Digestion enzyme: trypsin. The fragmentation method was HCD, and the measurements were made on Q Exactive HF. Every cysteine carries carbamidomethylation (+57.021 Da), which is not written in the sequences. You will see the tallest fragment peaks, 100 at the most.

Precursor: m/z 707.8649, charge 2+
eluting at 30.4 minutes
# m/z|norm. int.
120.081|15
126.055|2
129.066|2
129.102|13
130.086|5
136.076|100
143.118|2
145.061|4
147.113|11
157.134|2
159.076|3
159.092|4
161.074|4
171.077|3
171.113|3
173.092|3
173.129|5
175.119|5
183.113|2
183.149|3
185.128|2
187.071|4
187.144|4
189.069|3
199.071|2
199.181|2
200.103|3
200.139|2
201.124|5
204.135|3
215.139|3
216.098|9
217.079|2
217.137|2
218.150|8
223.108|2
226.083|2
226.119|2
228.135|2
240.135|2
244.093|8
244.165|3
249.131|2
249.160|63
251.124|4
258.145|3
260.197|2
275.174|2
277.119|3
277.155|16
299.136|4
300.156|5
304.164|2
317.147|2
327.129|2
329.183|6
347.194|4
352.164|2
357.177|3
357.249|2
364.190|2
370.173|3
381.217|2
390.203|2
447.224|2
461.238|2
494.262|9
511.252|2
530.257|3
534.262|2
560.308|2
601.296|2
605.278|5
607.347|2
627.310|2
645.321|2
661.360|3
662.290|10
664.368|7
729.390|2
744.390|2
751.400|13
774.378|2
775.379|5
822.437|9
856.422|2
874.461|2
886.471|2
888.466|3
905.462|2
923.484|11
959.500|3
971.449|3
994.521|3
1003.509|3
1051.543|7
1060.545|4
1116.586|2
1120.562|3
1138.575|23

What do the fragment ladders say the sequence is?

The precursor at m/z 707.8649, charge 2+, has a neutral mass of 1413.715 Da.

Start at 19.018 (water plus a proton) and follow the y series from the C-terminus:
y1 147.113: +128.095 = K
y2 218.150: +71.037 = A
y3 347.194: +129.044 = E
y4 494.262: +147.068 = F
y5 607.347: +113.085 = L/I
y6 664.368: +57.021 = G
y7 751.400: +87.032 = S
y8 822.437: +71.037 = A
y9 923.484: +101.047 = T
y10 994.521: +71.037 = A
y11 1051.543: +57.022 = G
y12 1138.575: +87.032 = S
Final y -> MH+: 276.15 = maybe L/I + Y; order not shown

Start at 1.007 (a proton) and follow the b series from the N-terminus:
b2 277.155: +276.148 = maybe L/I + Y; order not shown
b3 364.190: +87.035 = S

Combined: {276.148}SGATASGLFEAK. These steps give only the mass of each gap. Read L as L or I.

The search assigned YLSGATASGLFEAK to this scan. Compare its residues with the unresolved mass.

The gap of 276.148 is YL, calculated 276.147.
Calculated mass 1413.714 Da; observed 1413.715 Da.

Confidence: very strong
Labelled peaks: 147.113 y1 | 218.150 y2 | 347.194 y3 | 494.262 y4 | 607.347 y5 | 664.368 y6 | 751.400 y7 | 822.437 y8 | 923.484 y9 | 994.521 y10 | 1051.543 y11 | 1138.575 y12 | 277.155 b2 | 364.190 b3 | 129.102 y1-18 | 130.086 y1-17 | 200.139 y2-18 | 201.124 y2-17 | 329.183 y3-18 | 1120.562 y12-18 | 249.160 a2 | 129.066 internal GA | 143.118 internal GL-28 | 145.061 internal SG | 159.076 internal AS | 171.113 internal GL | 173.092 internal AT | 216.098 internal SGA | 240.135 internal LSG-18 | 258.145 internal LSG | 277.119 internal FE | 317.147 internal SGAT | 390.203 internal LFE | 447.224 internal GLFE | 120.081 imm. F | 136.076 imm. Y
Probable second peptide in the scan: DALLENVTVAADGK (2+), giving 187.071 b2 | 204.135 y2 | 300.156 b3 | 461.238 y5 | 560.308 y6 | 874.461 y9 | 1003.509 y10 | 1116.586 y11